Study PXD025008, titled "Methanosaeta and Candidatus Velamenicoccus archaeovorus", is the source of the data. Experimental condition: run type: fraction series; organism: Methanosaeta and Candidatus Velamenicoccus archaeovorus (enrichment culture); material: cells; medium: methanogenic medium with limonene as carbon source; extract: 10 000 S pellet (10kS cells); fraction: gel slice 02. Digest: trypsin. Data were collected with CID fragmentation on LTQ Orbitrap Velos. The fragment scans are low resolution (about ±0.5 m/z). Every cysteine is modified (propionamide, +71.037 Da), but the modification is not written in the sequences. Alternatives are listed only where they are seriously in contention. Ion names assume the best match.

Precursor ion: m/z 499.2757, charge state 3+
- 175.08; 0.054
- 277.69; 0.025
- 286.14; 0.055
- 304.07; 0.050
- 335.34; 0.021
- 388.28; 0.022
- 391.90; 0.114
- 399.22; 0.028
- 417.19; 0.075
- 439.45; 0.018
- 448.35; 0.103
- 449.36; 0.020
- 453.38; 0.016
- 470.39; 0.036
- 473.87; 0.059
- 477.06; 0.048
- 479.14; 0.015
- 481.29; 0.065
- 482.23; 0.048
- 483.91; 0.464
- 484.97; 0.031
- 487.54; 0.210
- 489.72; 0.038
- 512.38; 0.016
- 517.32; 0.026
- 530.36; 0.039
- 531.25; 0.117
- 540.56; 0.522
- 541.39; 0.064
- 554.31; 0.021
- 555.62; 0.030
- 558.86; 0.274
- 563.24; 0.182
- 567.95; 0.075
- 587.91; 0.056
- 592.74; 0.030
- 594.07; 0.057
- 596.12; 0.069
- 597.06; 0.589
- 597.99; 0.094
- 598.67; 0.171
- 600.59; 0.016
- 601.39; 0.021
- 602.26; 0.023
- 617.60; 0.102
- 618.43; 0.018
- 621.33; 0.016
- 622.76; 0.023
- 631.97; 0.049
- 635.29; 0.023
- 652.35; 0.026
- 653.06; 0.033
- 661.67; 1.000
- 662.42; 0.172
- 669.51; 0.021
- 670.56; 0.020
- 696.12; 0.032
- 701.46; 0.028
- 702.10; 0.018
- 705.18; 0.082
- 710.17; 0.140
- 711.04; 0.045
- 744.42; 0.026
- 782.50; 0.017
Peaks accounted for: 554.31 = y4; 782.50 = y6 +LD; 391.90 = y6(2+); 448.35 = y7(2+) +I; 483.91 = y8(2+) +A; 705.18 = y12(2+); 530.36 = b5; 601.39 = b6 +A; 531.25 = b10-H2O(2+) or y9-H2O(2+); 540.56 = y9(2+) or b10(2+); 597.06 = y10(2+) or b11(2+); 661.67 = y11(2+) or b12(2+)
Best match: SSELLAILDHIER - 0.99
Modified residues: none
Theoretical neutral mass: 1494.8042 Da
Share of listed intensity explained: 52%
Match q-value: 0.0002
Observed mass: 1494.805 Da